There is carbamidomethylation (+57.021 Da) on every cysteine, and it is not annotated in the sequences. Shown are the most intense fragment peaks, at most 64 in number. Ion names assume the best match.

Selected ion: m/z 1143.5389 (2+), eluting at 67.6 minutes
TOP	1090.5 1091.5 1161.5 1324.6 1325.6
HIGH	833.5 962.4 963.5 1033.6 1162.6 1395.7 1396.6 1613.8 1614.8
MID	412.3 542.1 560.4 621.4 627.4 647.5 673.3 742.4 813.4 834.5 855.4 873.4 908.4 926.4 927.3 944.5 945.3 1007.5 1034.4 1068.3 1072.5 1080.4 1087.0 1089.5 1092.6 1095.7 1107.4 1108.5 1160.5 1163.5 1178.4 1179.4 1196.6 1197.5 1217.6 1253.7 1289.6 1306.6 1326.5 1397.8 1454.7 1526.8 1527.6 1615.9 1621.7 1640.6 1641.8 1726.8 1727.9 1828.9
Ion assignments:
* 560.4 = y5
* 647.5 = y6
* 833.5 = y7
* 1033.6 = y9
* 1090.5 = y10
* 1161.5 = y11
* 1324.6 = y12
* 1395.7 = y13
* 1526.8 = y14
* 1613.8 = y15
* 1726.8 = y16
* 673.3 = b8
* 1196.6 = b13
* 1253.7 = b14
* 1072.5 = y10-H2O
* 542.1 = b7-H2O
* 742.4 = b9-H2O
* 873.4 = b10-H2O
* 1107.4 = b12-H2O
* 1178.4 = b13-H2O
* 1621.7 = b17-H2O
* 944.5 = y8-H2O or b11-H2O
* 962.4 = b11 or y8
* 834.5 = y7 13C
* 1034.4 = y9 13C
* 1091.5 = y10 13C
* 1108.5 = b12-H2O 13C
* 1162.6 = y11 13C
* 1179.4 = b13-H2O 13C
* 1197.5 = b13 13C
* 1325.6 = y12 13C
* 1396.6 = y13 13C
* 1527.6 = y14 13C
* 1614.8 = y15 13C
* 1727.9 = y16 13C
Suggested sequence: DGAGSATLSMAYAGAEWSNSVLK, almost certain, 99%
Modified residues: none | Molecular formula: C98H152N26O35S | Calculated mass: 2285.0634 Da | Precursor mass error: -0.1 ppm | Bonds covered: 11 of 22 | Protein match: Malate dehydrogenase (TCDM_04026, V5BHN5) | Location: 224-246 | Precursor neutral mass: 2285.063 Da

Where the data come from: Organism: Trypanosoma cruzi Dm28c. The study looks for protein interactors of the mRNA export factors TcSub2 and TceIF4AIII in Trypanosoma cruzi, to find new parts of the trypanosome mRNA maturation and export machinery. Each bait purification is paired with a wild-type control purification. Recorded for this sample: strain: Dm28c; genotype: wild type. Proteolytic enzyme: trypsin. Note that the instrument was LTQ Orbitrap XL ETD. Fragment m/z values are accurate only to about 0.5.